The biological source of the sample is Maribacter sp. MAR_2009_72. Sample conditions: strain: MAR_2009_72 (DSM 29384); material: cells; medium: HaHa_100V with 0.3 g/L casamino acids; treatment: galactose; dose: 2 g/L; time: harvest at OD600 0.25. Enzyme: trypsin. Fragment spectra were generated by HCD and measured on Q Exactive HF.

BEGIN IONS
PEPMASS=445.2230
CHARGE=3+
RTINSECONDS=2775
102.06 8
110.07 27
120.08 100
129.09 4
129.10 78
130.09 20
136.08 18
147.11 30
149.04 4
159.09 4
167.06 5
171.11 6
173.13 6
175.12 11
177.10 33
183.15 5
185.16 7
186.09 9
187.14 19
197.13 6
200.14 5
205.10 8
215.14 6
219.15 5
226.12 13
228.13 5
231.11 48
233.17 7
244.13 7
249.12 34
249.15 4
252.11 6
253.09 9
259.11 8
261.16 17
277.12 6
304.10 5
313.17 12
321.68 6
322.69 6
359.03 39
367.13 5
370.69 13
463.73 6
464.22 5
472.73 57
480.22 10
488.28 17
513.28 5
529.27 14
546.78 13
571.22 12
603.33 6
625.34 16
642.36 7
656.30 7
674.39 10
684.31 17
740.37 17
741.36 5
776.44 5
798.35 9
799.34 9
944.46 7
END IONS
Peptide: EFLGFDHNINK (very strong)
Mods: none
Formula: C61H88N16O18
Cleavages seen: 7 of 10
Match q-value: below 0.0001
Measured neutral mass: 1332.647 Da
Peak labels: 120.08 -> imm. F; 129.10 -> y1-H2O; 472.73 -> y8++; 249.12 -> a2; 177.10 -> GF-CO internal; 147.11 -> y1; 110.07 -> imm. H; 130.09 -> y1-NH3; 740.37 -> y6; 261.16 -> y2; 488.28 -> y4; 625.34 -> y5; 529.27 -> y9++; 370.69 -> y6++; 313.17 -> y5++; 480.22 -> DHNI internal; 253.09 -> DH internal; 259.11 -> b2-H2O; 205.10 -> GF internal; 102.06 -> a1; 244.13 -> y2-NH3; 944.46 -> y8; 252.11 -> HN internal; 171.11 -> LG internal; 277.12 -> b2; 463.73 -> y8-H2O++; 367.13 -> DHN internal; 464.22 -> y8-NH3++; 228.13 -> NI internal; 200.14 -> NI-CO internal